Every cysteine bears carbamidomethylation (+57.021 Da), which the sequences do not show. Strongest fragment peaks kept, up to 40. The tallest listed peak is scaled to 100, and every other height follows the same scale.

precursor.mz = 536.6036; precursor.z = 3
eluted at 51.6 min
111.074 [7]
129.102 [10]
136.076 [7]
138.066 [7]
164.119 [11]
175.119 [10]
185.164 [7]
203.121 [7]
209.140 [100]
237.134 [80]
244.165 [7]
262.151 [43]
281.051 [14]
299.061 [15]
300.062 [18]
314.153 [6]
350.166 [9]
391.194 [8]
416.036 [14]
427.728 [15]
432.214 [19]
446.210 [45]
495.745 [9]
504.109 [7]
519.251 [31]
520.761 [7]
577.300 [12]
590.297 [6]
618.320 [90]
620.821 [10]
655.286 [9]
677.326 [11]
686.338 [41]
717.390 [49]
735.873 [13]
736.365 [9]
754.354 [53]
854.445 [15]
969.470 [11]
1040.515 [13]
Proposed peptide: HVMSIADHVVQESR, probability 99%
Chemical formula: C67H110N22O22S | Theoretical neutral mass: 1606.7886 Da | Precursor mass error: +0.2 ppm | Intensity explained: 79% | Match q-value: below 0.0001 | Organism: Escherichia coli | Observed mass: 1606.789 Da | Order not shown by the fragments: none
What each peak is:
y1: 175.119
a2: 209.140
b2: 237.134
y2: 262.151
b3-H2O: 350.166
y3: 391.194
y7++: 427.728
b8++: 446.210
b9++: 495.745
y4: 519.251
y9++: 520.761
y10++: 577.300
y5: 618.320
y11++: 620.821
y12-H2O++: 677.326
y12++: 686.338
y6: 717.390
y13++: 735.873
b7: 754.354
y7: 854.445
y8: 969.470
y9: 1040.515

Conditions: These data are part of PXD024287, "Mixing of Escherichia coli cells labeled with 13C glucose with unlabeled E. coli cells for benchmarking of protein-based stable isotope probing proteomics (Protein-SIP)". Source species: Escherichia coli. enzyme=trypsin. The measurements used Q Exactive Plus as the mass spectrometer and HCD for fragmentation.